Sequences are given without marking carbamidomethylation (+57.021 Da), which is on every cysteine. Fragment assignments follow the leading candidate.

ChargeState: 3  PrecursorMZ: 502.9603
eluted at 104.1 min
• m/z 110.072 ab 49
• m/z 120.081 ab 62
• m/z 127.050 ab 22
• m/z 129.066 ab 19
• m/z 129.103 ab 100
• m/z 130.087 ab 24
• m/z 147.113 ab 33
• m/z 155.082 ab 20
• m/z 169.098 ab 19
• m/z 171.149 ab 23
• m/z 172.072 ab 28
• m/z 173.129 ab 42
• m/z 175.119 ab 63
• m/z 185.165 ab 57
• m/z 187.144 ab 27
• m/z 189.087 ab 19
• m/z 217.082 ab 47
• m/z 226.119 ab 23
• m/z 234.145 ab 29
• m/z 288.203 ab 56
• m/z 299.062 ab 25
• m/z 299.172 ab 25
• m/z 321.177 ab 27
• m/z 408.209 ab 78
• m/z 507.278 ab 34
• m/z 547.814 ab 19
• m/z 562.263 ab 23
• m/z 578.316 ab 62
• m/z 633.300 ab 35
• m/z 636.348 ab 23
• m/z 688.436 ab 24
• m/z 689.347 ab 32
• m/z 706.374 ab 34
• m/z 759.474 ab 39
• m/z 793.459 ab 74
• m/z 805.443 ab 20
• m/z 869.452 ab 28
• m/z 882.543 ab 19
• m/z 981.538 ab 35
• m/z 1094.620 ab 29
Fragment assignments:
y1 +R 175.119
y6 688.436
y7 +A 759.474
b2 +TD 217.082
a2 189.087
imm. H 110.072
What it could be:
1) TDALPLHAILISSR - fairly confident
PTMs: none; Precursor error: +1.7 ppm; Source protein: Epithelial cell transforming sequence 2 oncogene-like (Ect2l, A0A140LIP2); Protein positions: 290-303; Species: Mus musculus; Order not shown by the fragments: T1-D2, A3-H7, I9-S13
Likely interfering peptide: KKPAGPSVSELIVQAVSSSK/4 at m/z 503.79, with y1 147.113, y2 234.145, y3 321.177, y4 408.209, y5 507.278, y6 578.316, y7 706.374, y8 805.443, b10 981.538, b11 1094.620

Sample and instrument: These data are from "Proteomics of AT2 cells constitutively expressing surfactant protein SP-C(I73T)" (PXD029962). Organism of origin: Mus musculus. The sample: strain: C57BL/6J; material: isolated lung alveolar type 2 cells; genotype: Sftpc I73T knock-in (I73T/CreERT). Digestion of the proteins employed trypsin. MS/MS on Q Exactive HF, fragmentation by HCD.